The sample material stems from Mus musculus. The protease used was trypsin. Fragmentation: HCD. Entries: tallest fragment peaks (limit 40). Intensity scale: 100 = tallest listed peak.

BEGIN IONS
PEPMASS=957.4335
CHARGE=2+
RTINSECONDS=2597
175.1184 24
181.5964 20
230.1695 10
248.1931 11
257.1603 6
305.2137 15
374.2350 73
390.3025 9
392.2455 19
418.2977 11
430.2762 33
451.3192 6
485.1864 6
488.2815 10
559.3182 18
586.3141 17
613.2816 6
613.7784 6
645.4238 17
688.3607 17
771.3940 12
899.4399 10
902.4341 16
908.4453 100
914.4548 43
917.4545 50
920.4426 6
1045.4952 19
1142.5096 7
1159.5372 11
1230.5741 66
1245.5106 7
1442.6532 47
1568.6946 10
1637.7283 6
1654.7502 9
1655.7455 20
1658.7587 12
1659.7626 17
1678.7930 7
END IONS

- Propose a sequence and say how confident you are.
  (+304.21)-S(+79.97)PDANMPEEEGVVR
How sure: 0.99

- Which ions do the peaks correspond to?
  175.1184 = y1, 257.1603 = y2-NH3, 305.2137 = whole tag, 430.2762 = y4, 485.1864 = int. PEEE, 559.3182 = y5, 586.3141 = b3-H3PO4, 688.3607 = y6, 771.3940 = b5-H3PO4, 902.4341 = b6-H3PO4, 908.4453 = precursor-H3PO4++, 914.4548 = y8, 1045.4952 = y9, 1142.5096 = y10-NH3, 1159.5372 = y10, 1230.5741 = y11, 1442.6532 = y13

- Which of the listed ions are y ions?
  y1, y4, y5, y6, y8, y9, y10, y11 and y13.

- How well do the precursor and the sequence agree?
  The m/z calculates to 957.4354, so the error is -2.0 ppm.